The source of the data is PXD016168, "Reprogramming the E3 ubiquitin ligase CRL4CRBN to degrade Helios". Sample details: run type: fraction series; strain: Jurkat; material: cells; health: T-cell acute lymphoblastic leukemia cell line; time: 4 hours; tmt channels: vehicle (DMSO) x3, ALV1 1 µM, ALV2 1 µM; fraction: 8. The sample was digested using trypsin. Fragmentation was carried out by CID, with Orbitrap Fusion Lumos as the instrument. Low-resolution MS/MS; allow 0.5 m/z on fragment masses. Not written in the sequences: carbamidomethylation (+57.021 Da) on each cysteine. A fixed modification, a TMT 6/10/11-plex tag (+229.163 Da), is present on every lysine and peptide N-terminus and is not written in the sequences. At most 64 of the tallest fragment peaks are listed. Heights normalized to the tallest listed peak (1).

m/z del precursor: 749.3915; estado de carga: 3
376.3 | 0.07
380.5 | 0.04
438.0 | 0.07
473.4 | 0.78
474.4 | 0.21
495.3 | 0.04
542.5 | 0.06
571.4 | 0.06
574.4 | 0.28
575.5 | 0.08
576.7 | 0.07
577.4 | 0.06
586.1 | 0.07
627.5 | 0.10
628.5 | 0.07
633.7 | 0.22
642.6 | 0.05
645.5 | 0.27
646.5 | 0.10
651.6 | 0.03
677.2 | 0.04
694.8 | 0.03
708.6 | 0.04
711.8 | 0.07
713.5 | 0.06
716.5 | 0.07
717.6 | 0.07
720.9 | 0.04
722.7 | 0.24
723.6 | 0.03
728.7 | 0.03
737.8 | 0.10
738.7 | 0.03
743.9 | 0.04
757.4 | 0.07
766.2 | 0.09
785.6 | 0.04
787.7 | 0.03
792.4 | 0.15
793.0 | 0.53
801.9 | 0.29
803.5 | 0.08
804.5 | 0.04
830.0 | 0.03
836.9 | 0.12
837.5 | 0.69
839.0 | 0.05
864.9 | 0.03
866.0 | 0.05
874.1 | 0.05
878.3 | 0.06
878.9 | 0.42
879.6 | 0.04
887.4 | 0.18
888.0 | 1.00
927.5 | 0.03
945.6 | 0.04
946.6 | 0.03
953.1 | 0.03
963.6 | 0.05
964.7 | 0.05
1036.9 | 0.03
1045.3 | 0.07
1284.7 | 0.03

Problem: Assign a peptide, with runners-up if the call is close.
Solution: IMDHVEESLCSAATPK [almost certain, 99%]

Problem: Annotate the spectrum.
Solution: 376.3 -> y1 | 473.4 -> y2 | 571.4 -> b3-H2O | 574.4 -> y3 | 575.5 -> y3 M+1 | 627.5 -> y4-H2O | 642.6 -> b9++ | 645.5 -> y4 | 646.5 -> y4 M+1 | 716.5 -> y5 | 722.7 -> b10++ | 766.2 -> b11++ | 785.6 -> y6-H2O | 792.4 -> b12-H2O++ | 801.9 -> b12++ | 803.5 -> y6 | 804.5 -> y6 M+1 | 836.9 -> b13++ | 887.4 -> b14++ or y14++ | 945.6 -> y7-H2O | 963.6 -> y7

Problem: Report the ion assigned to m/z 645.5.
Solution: The m/z 645.5 peak is y4, meaning the last 4 residues (ATPK), charge 1+.